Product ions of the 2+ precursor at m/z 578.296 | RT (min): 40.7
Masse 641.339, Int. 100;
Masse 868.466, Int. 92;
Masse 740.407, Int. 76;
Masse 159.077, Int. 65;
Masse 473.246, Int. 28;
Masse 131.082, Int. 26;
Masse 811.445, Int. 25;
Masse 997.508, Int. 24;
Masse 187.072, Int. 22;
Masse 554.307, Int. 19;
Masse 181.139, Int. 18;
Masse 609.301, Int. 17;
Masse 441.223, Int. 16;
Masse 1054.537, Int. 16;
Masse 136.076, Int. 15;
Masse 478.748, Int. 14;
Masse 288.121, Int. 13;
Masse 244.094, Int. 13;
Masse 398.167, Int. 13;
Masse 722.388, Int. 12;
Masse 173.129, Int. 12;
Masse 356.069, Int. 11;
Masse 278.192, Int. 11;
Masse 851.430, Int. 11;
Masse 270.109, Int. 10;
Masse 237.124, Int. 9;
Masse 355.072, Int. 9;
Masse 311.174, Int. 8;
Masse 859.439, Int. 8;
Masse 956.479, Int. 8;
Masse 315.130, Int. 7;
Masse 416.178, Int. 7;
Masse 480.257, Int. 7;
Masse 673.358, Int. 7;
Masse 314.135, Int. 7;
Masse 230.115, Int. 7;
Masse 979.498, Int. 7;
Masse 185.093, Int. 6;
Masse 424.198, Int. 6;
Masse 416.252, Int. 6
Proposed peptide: TGEGAVSLMER[Label:13C(6)] (99%)
Modified residues: a heavy SILAC label on R11
Explained intensity: 73%
Backbone bonds with an ion: 9 of 10
Source protein: Anaphase-promoting complex subunit 5 (ANAPC5, Q9UJX4)
Species: Homo sapiens
Order not fixed by the main ion series: M9-E10
Fragment matches:
131.082 a2
159.077 b2
181.139 y1
187.072 int GE
244.094 int GEG
270.109 b3-H2O
288.121 b3
315.130 int GEGA
398.167 b5-H2O
416.178 b5
424.198 y3-NH3
441.223 y3
554.307 y4
641.339 y5
740.407 y6
811.445 y7
868.466 y8
979.498 y9-H2O
997.508 y9
1054.537 y10

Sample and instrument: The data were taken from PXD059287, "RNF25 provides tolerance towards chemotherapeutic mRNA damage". The biological source of the sample is Homo sapiens. Sample details: strain: HAP1; material: cells; dose: 5 µM; time: 4 hours; extract: diGly (ubiquitin remnant) peptide enrichment. The sample was digested using trypsin. Which instrument and fragmentation? Q Exactive Plus and HCD.